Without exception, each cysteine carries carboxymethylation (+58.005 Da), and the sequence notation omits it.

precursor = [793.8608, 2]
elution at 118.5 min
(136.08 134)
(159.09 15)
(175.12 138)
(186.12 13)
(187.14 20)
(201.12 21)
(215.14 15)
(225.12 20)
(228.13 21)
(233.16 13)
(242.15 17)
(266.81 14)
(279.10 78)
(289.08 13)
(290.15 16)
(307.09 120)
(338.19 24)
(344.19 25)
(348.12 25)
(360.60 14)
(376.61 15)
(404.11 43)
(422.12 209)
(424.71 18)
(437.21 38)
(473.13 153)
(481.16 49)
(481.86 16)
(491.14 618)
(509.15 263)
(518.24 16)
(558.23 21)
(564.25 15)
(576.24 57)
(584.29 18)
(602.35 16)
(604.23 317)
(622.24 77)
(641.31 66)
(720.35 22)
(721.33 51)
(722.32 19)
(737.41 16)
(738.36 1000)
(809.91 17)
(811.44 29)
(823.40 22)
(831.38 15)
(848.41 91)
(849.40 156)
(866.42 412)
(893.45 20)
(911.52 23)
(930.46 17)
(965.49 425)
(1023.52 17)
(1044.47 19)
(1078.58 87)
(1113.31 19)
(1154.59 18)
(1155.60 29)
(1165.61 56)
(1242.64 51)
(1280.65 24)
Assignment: (fo)-DYDSLVQPGFFDR
ID confidence: 0.90
Could also be: none
Chemical formula: C72H99N17O24 | Calculated mass: 1585.7049 Da | Backbone bonds with an ion: 11 of 12 | Measured neutral mass: 1585.707 Da | Residues the ladder does not order: D1-Y2
Labelled peaks:
(136.08 134) [imm(Y)]
(159.09 15) [none]
(175.12 138) [y1]
(186.12 13) [none]
(187.14 20) [none]
(201.12 21) [int. SL]
(215.14 15) [none]
(225.12 20) [none]
(228.13 21) [int. VQ]
(233.16 13) [none]
(242.15 17) [none]
(266.81 14) [none]
(279.10 78) [a2]
(289.08 13) [b2-H2O]
(290.15 16) [y2]
(307.09 120) [b2]
(338.19 24) [none]
(344.19 25) [none]
(348.12 25) [none]
(360.60 14) [none]
(376.61 15) [none]
(404.11 43) [b3-H2O]
(422.12 209) [b3]
(424.71 18) [y7-H2O²⁺]
(437.21 38) [y3]
(473.13 153) [none]
(481.16 49) [a4]
(481.86 16) [none]
(491.14 618) [b4-H2O]
(509.15 263) [b4]
(518.24 16) [none]
(558.23 21) [none]
(564.25 15) [int. PGFFD]
(576.24 57) [none]
(584.29 18) [y4]
(602.35 16) [none]
(604.23 317) [b5-H2O]
(622.24 77) [b5]
(641.31 66) [y5]
(720.35 22) [y6-H2O]
(721.33 51) [y6-NH3]
(722.32 19) [none]
(737.41 16) [none]
(738.36 1000) [y6]
(809.91 17) [none]
(811.44 29) [none]
(823.40 22) [none]
(831.38 15) [none]
(848.41 91) [y7-H2O]
(849.40 156) [y7-NH3]
(866.42 412) [y7]
(893.45 20) [none]
(911.52 23) [none]
(930.46 17) [none]
(965.49 425) [y8]
(1023.52 17) [none]
(1044.47 19) [none]
(1078.58 87) [y9]
(1113.31 19) [none]
(1154.59 18) [none]
(1155.60 29) [none]
(1165.61 56) [y10]
(1242.64 51) [none]
(1280.65 24) [none]

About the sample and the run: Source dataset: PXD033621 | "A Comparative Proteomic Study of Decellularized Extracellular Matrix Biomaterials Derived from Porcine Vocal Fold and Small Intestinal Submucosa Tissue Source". The sample was obtained from Sus scrofa. Conditions of this sample: material: vocal fold; treatment: decellularized. Protein digestion was performed with trypsin. Instrument = Orbitrap Fusion.